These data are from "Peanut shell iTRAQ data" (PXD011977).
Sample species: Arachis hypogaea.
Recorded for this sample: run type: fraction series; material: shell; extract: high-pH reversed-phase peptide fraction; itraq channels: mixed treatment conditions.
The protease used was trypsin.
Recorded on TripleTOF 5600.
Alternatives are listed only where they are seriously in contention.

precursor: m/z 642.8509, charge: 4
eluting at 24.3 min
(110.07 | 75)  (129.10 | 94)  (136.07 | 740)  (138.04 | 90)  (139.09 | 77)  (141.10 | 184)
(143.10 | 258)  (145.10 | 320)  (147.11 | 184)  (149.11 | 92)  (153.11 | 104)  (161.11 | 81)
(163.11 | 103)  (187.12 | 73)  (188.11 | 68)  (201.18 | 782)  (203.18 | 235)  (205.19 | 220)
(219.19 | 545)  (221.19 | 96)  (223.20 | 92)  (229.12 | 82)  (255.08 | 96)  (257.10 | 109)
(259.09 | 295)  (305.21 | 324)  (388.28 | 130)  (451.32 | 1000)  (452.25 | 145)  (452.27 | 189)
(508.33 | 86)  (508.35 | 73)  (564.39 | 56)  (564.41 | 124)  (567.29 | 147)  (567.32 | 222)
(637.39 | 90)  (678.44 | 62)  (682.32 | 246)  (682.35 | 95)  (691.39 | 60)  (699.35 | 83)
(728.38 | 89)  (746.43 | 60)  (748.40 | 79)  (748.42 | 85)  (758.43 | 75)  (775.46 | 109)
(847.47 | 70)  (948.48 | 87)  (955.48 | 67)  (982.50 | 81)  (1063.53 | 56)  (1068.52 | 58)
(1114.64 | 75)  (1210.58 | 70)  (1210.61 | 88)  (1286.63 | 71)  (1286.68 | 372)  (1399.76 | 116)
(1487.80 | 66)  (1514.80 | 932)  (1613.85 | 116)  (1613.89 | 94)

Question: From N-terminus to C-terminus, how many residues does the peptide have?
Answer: The peptide is 14 residues long.

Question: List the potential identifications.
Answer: [iTRAQ8plex]-FDDK[iTRAQ8plex]GDLDVYNNLK[iTRAQ8plex]
ID confidence: confident

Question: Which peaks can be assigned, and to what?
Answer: 451.32 (y_1), 564.41 (y_2), 678.44 (y_3), 452.27 (b_1), 567.32 (b_2), 682.32 (b_3), 1114.64 (b_4), 1286.68 (b_6), 1399.76 (b_7), 1514.80 (b_8), 1613.85 (b_9), 775.46 (y_4-17), 691.39 (b_7-18^2), 136.07 (Imm-Y), 305.21 (tag ion)

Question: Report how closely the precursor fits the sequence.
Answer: m/z calculated: 642.8573. Resulting error: -9.9 ppm.

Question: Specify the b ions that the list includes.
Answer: b1, b2, b3, b4, b6, b7, b8 and b9.